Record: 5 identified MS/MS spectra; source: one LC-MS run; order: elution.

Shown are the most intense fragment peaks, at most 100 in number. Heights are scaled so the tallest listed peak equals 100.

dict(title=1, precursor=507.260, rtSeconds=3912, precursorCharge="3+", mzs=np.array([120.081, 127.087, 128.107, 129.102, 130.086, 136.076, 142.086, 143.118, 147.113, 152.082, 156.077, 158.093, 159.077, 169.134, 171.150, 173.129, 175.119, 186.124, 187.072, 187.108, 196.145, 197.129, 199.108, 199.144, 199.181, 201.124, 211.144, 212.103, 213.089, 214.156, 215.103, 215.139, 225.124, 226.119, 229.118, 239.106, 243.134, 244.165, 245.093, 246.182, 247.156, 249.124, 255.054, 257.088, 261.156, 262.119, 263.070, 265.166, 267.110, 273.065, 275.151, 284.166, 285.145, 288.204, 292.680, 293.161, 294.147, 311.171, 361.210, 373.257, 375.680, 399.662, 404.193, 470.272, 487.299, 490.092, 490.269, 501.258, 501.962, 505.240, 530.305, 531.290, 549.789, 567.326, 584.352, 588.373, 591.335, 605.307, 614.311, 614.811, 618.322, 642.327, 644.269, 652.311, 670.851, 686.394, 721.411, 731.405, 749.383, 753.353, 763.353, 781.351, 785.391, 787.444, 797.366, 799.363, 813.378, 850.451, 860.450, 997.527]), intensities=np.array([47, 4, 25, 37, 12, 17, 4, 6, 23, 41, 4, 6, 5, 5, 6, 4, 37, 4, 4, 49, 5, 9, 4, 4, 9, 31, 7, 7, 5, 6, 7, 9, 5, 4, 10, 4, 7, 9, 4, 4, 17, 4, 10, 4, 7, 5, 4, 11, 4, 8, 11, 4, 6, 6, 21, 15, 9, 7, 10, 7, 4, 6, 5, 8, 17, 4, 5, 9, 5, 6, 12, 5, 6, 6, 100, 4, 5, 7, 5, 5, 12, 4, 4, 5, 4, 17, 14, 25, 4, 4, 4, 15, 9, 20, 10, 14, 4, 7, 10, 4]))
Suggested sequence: (ac)-HLETFEHPNVVR
ID confidence: 0.85
Mods: acetylation on the N-terminus
Explained intensity: 47%
Source protein: Cyclin-dependent kinase 6 (CDK6, Q00534)
Peak identities: 120.081 -> imm(F); 152.082 -> a(1); 158.093 -> y(1)-NH3; 171.150 -> internal VV-CO; 175.119 -> y(1); 199.144 -> internal VV; 212.103 -> internal PN; 215.139 -> internal LE-CO; 225.124 -> internal LE-H2O; 243.134 -> internal LE; 249.124 -> internal TF; 265.166 -> a(2); 267.110 -> internal EH; 275.151 -> b(2)-H2O; 284.166 -> y(5)-NH3²⁺; 292.680 -> y(5)²⁺; 293.161 -> b(2); 311.171 -> internal PNV; 361.210 -> y(6)²⁺; 373.257 -> y(3); 404.193 -> b(3)-H2O; 470.272 -> y(4)-NH3; 487.299 -> y(4); 501.258 -> precursor-H2O³⁺; 505.240 -> b(4)-H2O; 549.789 -> y(9)²⁺; 567.326 -> y(5)-NH3; 584.352 -> y(5); 605.307 -> y(10)-H2O²⁺; 614.311 -> y(10)²⁺; 614.811 -> y(10)²⁺ isotope; 652.311 -> b(5)-H2O; 670.851 -> y(11)²⁺; 721.411 -> y(6); 781.351 -> b(6)-H2O; 799.363 -> b(6); 850.451 -> y(7); 997.527 -> y(8)

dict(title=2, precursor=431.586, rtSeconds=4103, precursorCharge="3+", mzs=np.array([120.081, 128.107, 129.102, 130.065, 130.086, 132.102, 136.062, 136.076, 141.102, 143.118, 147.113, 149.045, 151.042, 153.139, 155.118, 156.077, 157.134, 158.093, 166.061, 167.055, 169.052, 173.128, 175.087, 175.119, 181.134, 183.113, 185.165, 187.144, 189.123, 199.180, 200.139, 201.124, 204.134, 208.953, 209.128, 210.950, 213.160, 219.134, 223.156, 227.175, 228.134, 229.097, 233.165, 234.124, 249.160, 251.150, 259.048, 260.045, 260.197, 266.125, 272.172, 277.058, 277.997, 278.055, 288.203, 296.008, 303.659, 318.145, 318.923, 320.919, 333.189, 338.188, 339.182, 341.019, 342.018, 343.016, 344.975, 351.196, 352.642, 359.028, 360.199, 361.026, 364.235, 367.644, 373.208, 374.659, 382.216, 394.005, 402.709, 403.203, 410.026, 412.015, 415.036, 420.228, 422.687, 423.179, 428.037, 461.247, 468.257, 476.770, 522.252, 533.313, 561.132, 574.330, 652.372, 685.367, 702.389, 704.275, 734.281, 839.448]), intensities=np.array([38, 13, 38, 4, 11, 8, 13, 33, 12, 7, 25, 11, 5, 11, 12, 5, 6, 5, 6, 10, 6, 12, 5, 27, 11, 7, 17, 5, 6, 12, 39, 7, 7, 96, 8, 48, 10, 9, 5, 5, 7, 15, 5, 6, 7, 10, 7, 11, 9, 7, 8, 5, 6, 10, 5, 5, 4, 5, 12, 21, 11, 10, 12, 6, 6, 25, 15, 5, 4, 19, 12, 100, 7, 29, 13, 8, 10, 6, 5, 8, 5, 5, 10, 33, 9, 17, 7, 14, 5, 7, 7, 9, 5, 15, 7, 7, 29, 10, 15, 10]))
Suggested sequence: NILLHQLQSAR
ID confidence: 0.99
Mods: none
Explained intensity: 17%
Source protein: 2'-5'-oligoadenylate synthase 2 (OAS2, P29728)
Peak identities: 158.093 -> y(1)-NH3; 175.119 -> y(1); 200.139 -> a(2); 228.134 -> b(2); 333.189 -> y(3); 420.228 -> y(7)²⁺; 461.247 -> y(4); 468.257 -> y(8)-NH3²⁺; 476.770 -> y(8)²⁺; 533.313 -> y(9)²⁺; 574.330 -> y(5); 685.367 -> y(6)-NH3; 702.389 -> y(6); 839.448 -> y(7)

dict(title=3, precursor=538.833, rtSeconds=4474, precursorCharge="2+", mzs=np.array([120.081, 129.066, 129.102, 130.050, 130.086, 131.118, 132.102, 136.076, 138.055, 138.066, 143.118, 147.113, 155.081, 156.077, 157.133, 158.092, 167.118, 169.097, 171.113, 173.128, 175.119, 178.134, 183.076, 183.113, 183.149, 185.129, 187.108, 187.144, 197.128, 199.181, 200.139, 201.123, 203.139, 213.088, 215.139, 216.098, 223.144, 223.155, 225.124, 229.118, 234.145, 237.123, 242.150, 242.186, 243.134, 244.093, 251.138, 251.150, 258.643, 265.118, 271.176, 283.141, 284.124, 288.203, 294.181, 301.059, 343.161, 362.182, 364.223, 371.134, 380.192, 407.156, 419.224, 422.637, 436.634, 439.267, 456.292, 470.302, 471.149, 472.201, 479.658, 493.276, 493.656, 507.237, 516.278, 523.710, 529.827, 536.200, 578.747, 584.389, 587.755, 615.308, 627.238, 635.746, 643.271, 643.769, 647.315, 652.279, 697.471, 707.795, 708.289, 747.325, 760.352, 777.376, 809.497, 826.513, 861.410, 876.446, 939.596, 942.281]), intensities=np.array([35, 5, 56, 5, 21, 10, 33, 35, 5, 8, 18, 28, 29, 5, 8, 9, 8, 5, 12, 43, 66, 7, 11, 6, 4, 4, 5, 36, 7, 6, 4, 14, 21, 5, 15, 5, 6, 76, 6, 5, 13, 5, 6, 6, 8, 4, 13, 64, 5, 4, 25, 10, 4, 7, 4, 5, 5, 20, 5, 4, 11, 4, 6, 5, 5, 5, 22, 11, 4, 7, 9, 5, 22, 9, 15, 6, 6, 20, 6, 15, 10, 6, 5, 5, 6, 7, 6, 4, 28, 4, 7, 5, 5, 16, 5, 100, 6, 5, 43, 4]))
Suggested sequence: HLEIKPAIR
ID confidence: 0.99
Mods: none
Explained intensity: 37%
Termini: one end was not made by the enzyme
Peak identities: 158.092 -> y(1)-NH3; 175.119 -> y(1); 223.155 -> a(2); 251.150 -> b(2); 271.176 -> y(2)-NH3; 288.203 -> y(2); 362.182 -> b(3)-H2O; 380.192 -> b(3); 439.267 -> y(4)-NH3; 456.292 -> y(4); 470.302 -> y(8)²⁺; 493.276 -> b(4); 529.827 -> precursor-H2O²⁺; 584.389 -> y(5); 697.471 -> y(6); 826.513 -> y(7); 939.596 -> y(8)

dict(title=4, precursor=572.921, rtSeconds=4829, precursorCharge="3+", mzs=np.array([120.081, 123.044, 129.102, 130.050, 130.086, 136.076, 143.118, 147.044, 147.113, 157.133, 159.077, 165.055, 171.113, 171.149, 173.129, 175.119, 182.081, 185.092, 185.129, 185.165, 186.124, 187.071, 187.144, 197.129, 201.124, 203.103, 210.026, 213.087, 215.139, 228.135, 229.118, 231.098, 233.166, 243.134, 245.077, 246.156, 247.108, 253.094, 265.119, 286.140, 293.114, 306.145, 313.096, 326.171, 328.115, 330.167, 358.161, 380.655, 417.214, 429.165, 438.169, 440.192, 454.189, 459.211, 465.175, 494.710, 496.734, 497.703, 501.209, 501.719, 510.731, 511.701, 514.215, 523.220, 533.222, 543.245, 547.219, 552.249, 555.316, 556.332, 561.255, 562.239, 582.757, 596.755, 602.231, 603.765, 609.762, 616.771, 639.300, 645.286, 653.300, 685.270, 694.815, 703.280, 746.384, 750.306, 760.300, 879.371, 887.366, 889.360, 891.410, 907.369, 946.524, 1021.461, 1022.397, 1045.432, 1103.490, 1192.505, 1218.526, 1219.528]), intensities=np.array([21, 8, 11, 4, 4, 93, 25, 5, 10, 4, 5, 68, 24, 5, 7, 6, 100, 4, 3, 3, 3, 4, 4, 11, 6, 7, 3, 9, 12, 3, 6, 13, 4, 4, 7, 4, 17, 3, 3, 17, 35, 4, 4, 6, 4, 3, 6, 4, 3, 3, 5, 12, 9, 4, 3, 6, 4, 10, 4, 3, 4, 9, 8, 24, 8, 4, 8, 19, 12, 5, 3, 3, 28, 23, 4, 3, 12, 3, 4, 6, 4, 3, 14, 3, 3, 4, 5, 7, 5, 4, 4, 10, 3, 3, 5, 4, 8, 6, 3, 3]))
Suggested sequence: VADPDHDHTGFLTEY
ID confidence: 0.99
Mods: none
Explained intensity: 52%
Source protein: Mitogen-activated protein kinase 1 (MAPK1, P28482)
Termini: one end was not made by the enzyme
Peak identities: 120.081 -> imm(F); 136.076 -> imm(Y); 143.118 -> a(2); 159.077 -> internal TG; 171.113 -> b(2); 182.081 -> y(1); 185.092 -> internal DP-CO; 187.071 -> internal AD; 187.144 -> internal LT-CO; 197.129 -> internal LT-H2O; 203.103 -> internal TE-CO; 213.087 -> internal DP; 215.139 -> internal LT; 231.098 -> internal TE; 253.094 -> internal DH; 286.140 -> b(3); 293.114 -> y(2)-H2O; 306.145 -> internal TGF; 328.115 -> internal DPD; 465.175 -> internal DPDH; 494.710 -> b(9)²⁺; 514.215 -> b(10)-H2O²⁺; 523.220 -> b(10)²⁺; 596.755 -> b(11)²⁺; 602.231 -> internal PDHDH; 653.300 -> b(12)²⁺; 694.815 -> b(13)-H2O²⁺; 703.280 -> internal PDHDHT; 750.306 -> b(7); 887.366 -> b(8); 1045.432 -> b(10); 1192.505 -> b(11); 1219.528 -> y(10)

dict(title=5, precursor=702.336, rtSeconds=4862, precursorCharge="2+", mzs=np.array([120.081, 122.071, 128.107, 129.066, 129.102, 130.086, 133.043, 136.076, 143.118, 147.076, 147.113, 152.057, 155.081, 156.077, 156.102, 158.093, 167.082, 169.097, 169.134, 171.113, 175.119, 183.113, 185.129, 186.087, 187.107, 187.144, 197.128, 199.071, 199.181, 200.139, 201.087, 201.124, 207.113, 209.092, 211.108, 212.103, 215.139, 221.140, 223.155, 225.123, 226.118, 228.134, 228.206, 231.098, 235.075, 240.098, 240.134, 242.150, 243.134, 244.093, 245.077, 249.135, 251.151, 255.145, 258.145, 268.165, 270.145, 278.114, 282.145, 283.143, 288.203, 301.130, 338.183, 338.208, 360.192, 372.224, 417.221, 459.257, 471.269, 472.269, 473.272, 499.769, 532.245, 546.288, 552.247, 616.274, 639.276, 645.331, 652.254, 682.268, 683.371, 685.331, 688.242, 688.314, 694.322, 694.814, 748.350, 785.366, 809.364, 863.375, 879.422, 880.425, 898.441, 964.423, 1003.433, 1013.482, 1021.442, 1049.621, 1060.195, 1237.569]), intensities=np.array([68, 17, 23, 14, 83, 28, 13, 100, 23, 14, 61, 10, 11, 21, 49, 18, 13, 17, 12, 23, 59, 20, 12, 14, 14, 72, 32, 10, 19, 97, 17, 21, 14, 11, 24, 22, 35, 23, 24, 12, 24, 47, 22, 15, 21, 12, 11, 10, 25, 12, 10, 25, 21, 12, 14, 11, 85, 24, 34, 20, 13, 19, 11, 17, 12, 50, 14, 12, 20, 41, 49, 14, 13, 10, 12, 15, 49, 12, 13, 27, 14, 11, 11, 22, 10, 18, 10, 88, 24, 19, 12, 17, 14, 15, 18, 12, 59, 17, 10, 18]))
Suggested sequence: (ac)-LNLGTDSDSSPQK
ID confidence: 0.85
Mods: acetylation on the N-terminus
Explained intensity: 23%
Source protein: Serine/threonine-protein kinase N1 (PKN1, Q16512)
Peak identities: 128.107 -> a(1); 129.102 -> y(1)-H2O; 130.086 -> y(1)-NH3; 147.113 -> y(1); 156.102 -> b(1); 242.150 -> a(2); 258.145 -> y(2)-NH3; 270.145 -> b(2); 372.224 -> y(3); 459.257 -> y(4); 546.288 -> y(5); 616.274 -> y(12)-NH3²⁺; 748.350 -> y(7); 863.375 -> y(8); 964.423 -> y(9); 1003.433 -> y(10)-H2O; 1021.442 -> y(10)

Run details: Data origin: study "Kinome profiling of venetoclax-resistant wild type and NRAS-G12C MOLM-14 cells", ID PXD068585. Sample organism: Homo sapiens. The study asks how acute myeloid leukemia cells become resistant to venetoclax and gilteritinib, with RAS pathway stimulation as the suspected cause. Kinome profiling by multiplexed kinase inhibitor bead enrichment compared MOLM-14 cells with wild type or G12C-mutant NRAS, either treatment-naive or venetoclax resistant. The sample: strain: MOLM-14; material: cells; genotype: NRAS G12C; extract: multiplexed kinase inhibitor bead enrichment. The protease here was trypsin. Instrument: Q Exactive HF, HCD.